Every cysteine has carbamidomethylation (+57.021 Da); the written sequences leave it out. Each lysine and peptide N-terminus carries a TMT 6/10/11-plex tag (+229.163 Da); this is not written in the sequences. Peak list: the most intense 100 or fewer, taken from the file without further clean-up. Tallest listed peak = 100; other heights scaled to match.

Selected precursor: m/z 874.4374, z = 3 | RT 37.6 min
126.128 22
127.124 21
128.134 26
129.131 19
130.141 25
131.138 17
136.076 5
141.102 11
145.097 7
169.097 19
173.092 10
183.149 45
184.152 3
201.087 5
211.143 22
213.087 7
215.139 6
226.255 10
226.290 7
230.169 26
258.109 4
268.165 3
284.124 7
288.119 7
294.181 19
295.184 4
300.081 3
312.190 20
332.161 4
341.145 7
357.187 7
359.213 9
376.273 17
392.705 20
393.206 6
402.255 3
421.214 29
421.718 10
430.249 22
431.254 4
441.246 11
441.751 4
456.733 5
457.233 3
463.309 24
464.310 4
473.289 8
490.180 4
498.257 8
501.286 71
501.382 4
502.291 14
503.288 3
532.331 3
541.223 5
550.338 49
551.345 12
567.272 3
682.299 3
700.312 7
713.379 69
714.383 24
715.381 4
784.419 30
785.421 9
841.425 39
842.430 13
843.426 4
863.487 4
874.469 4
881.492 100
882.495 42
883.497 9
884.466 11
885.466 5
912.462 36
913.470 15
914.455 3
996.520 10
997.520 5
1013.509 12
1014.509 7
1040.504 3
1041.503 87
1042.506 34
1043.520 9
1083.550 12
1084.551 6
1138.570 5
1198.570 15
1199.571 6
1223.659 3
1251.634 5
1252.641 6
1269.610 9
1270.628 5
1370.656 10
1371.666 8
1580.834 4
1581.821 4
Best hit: EAAPDAGAEPITADSDPAYSSK
ID confidence: secure
PTMs: only the fixed ones | Error: -0.2 ppm | Share of listed intensity explained: 89% | Bonds covered: 18 of 21 | From protein: Cell cycle and apoptosis regulator protein 2 (CCAR2, Q8N163) | Residues: 288-309 | Species: Homo sapiens | Observed mass: 2620.290 Da | Stretches of unproven order: P4-D5, P17-Y19
Labelled peaks: reporter at 126.128 | reporter at 127.124 | reporter at 128.134 | reporter at 129.131 | reporter at 130.141 | reporter at 131.138 | Y immonium at 136.076 | int AP-CO at 141.102 | int TA-CO at 145.097 | int AP at 169.097 | int TA at 173.092 | int PI-CO at 183.149 | int PI-CO iso1 at 184.152 | int AE at 201.087 | int PI at 211.143 | int PD at 213.087 | int IT at 215.139 | intact tag at 230.169 | int GAE at 258.109 | int APD at 284.124 | int TAD at 288.119 | int PIT-H2O at 294.181 | int PIT-H2O iso1 at 295.184 | int PIT at 312.190 | int PAY at 332.161 | int PDAG at 341.145 | b1 at 359.213 | y1 at 376.273 | a2 at 402.255 | b2 at 430.249 | b2 iso1 at 431.254 | y6²⁺ at 441.246 | y6²⁺ iso1 at 441.751 | y2 at 463.309 | y2 iso1 at 464.310 | a3 at 473.289 | int PITAD at 498.257 | b3 at 501.286 | b3 iso1 at 502.291 | y3-H2O at 532.331 | int PDAGAE at 541.223 | y3 at 550.338 | y3 iso1 at 551.345 | b5 at 713.379 | b5 iso1 at 714.383 | b5 iso2 at 715.381 | b6 at 784.419 | b6 iso1 at 785.421 | b7 at 841.425 | b7 iso1 at 842.430 | b7 iso2 at 843.426 | y6-H2O at 863.487 | y6 at 881.492 | y6 iso1 at 882.495 | y6 iso2 at 883.497 | a8 at 884.466 | a8 iso1 at 885.466 | b8 at 912.462 | b8 iso1 at 913.470 | y7 at 996.520 | y7 iso1 at 997.520 | a9 at 1013.509 | a9 iso1 at 1014.509 | b9 at 1041.503 | b9 iso1 at 1042.506 | y8 at 1083.550 | y8 iso1 at 1084.551 | b10 at 1138.570 | y9 at 1198.570 | y9 iso1 at 1199.571 | b11 at 1251.634 | b11 iso1 at 1252.641 | y10 at 1269.610 | y11 at 1370.656 | y11 iso1 at 1371.666

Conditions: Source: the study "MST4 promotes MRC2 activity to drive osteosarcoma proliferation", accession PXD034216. Origin (species): Homo sapiens. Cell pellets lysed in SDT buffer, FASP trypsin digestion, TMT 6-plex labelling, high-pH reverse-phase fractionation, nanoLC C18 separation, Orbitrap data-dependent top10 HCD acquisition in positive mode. Digestion of the proteins employed trypsin. Peptides were fragmented with HCD and the spectra were recorded on Orbitrap Fusion.